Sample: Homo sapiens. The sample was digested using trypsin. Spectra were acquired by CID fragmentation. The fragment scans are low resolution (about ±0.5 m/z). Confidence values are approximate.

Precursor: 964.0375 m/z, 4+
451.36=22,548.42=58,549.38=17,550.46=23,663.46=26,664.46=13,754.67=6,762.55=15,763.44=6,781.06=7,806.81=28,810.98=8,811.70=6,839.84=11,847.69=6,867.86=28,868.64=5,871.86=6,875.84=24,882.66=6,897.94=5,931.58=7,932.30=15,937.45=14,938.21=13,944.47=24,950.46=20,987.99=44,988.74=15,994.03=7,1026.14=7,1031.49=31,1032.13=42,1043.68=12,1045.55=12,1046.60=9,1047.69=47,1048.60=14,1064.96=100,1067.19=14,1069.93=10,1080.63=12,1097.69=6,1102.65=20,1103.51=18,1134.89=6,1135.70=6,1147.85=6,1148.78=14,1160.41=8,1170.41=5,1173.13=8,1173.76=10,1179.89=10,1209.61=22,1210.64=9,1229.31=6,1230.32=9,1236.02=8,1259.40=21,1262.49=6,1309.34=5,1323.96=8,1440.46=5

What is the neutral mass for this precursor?
Subtract 1.00728 from the m/z and multiply the result by 4: 3852.121 Da.

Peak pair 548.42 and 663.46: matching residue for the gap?
The match is aspartate (D): gap 115.04, residue mass 115.03.

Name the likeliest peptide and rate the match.
1. [TMTpro]-EAQK[TMTpro]ELEALIQNLDNVVEDSMLVDPK[TMTpro]: 99%

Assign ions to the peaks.
y2	548.42
b4-H2O	1047.69
b10++	867.86
y3	663.46
y19++ or b16++	1209.61
y1	451.36
b14++	1102.65
y2 13C	549.38
y4	762.55
b4-H2O 13C	1048.60
y3 13C	664.46
b13++	1045.55
y18++	1173.76
b9++	810.98
b8++	754.67
y4 13C	763.44

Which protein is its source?
Vigilin (HDLBP, Q00341), residues 785 to 810.

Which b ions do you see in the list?
b8, b9, b10, b13 and b14.

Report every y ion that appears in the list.
y1, y2, y3, y4 and y18.